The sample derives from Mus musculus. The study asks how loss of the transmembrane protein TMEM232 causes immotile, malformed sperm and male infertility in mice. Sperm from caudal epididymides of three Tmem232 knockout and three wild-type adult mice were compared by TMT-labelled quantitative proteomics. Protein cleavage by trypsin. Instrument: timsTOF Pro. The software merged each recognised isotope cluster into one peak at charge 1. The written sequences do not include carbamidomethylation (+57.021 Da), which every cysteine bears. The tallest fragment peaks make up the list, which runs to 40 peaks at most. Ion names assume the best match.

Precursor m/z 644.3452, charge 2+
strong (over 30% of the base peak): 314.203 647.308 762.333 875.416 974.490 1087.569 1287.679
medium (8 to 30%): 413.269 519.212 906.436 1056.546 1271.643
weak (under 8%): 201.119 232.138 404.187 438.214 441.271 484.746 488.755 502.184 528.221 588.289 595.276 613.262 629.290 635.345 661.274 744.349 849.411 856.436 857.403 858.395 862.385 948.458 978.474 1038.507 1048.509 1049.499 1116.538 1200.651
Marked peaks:
232.138 → y2 +GR
404.187 → y4 +GD
519.212 → y5 +D
647.308 → y6 +K
762.333 → y7 +D
875.416 → y8 +L
438.214 → y8++
974.490 → y9 +V
1087.569 → y10 +L
1200.651 → y11 +I
314.203 → b3 +SIL
413.269 → b4 +V
1056.546 → b10
502.184 → y5-NH3
629.290 → y6-H2O
857.403 → y8-H2O
858.395 → y8-NH3
635.345 → prec-H2O++
1287.679 → prec
441.271 → internal LVLD
Assignment: SILVLDKDGDGR, probability 0.99
Modifications: none; Formula: C54H94N16O20; Theoretical neutral mass: 1286.6830 Da; Error: -5.6 ppm; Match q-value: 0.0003; Protein match: Calcineurin subunit B type 2 (Ppp3r2, Q63811)